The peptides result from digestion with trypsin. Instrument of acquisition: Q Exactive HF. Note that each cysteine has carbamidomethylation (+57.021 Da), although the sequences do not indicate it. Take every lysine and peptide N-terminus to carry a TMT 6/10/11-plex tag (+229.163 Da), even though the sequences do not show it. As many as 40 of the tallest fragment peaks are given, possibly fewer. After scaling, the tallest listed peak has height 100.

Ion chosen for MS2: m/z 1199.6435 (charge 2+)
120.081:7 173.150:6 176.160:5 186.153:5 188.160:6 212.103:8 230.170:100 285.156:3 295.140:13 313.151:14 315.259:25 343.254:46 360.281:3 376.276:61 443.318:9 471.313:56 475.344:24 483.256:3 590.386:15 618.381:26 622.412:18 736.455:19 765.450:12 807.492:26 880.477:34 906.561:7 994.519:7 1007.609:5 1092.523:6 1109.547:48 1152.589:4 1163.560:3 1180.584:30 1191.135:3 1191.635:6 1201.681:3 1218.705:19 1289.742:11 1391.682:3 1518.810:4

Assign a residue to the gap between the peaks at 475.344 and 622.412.
The match is phenylalanine (F): gap 147.068, residue mass 147.068.

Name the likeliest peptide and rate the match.
LQFFDNDAPNTVANFVK (very high)

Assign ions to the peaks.
  120.081 immonium F
  212.103 int. PN
  230.170 intact tag
  285.156 int. VAN
  295.140 int. PNT-H2O
  313.151 int. PNT
  315.259 a1
  343.254 b1
  376.276 y1
  443.318 a2
  471.313 b2
  475.344 y2
  483.256 int. PNTVA
  590.386 a3
  618.381 b3
  622.412 y3
  736.455 y4
  765.450 b4
  807.492 y5
  880.477 b5
  906.561 y6
  994.519 b6
  1007.609 y7
  1092.523 b7-NH3
  1109.547 b7
  1152.589 a8
  1163.560 b8-NH3
  1180.584 b8
  1191.135 parent-NH3 2+
  1191.635 parent-NH3 2+ isotope
  1201.681 y9-NH3
  1218.705 y9
  1289.742 y10
  1391.682 b10
  1518.810 y12

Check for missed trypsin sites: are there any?
None present.

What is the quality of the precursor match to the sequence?
The expected m/z is 1199.6440, making the error -0.4 ppm.

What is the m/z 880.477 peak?
That's b5 at m/z 880.477, in other words the first 5 residues (LQFFD), charge 1+.

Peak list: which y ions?
y1, y2, y3, y4, y5, y6, y7, y9, y10 and y12.